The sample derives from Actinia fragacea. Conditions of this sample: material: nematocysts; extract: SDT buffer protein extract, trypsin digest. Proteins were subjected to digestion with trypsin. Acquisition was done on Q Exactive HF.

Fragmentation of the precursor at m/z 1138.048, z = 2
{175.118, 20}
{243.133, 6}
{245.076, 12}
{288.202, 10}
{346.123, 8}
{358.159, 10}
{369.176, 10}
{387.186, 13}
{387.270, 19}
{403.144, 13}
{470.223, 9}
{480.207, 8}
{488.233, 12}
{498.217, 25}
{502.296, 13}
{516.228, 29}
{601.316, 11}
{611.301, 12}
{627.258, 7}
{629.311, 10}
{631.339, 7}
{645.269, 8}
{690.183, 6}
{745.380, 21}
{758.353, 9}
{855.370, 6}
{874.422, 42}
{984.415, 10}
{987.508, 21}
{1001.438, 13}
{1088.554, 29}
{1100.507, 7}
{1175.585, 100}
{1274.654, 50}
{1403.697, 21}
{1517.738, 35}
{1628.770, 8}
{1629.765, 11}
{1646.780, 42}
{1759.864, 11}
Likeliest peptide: LGTDEIENEVSTIENEDVIR
Posterior probability: 0.99
Modifications: none | Theoretical neutral mass: 2274.0863 Da | Explained intensity: 95% | From protein: Myoferlin-like isoform X1 (LOC116291256, A0A6P8HCV5) | Protein positions: 554-573 | Peptide ends: one end was not made by the enzyme | Order not fixed by the main ion series: L1-D4
Peak assignments: 175.118 -> y1 | 288.202 -> y2 | 387.270 -> y3 | 502.296 -> y4 | 631.339 -> y5 | 745.380 -> y6 | 874.422 -> y7 | 987.508 -> y8 | 1088.554 -> y9 | 1175.585 -> y10 | 1274.654 -> y11 | 1403.697 -> y12 | 1517.738 -> y13 | 1646.780 -> y14 | 1759.864 -> y15 | 387.186 -> b4 | 516.228 -> b5 | 629.311 -> b6 | 758.353 -> b7 | 1001.438 -> b9 | 1100.507 -> b10 | 1628.770 -> y14-18 | 1629.765 -> y14-17 | 369.176 -> b4-18 | 498.217 -> b5-18 | 611.301 -> b6-18 | 855.370 -> b8-17 | 984.415 -> b9-17 | 488.233 -> a5 | 601.316 -> a6 | 243.133 -> internal EI | 245.076 -> internal DE | 346.123 -> internal TDE | 358.159 -> internal DEI | 403.144 -> internal GTDE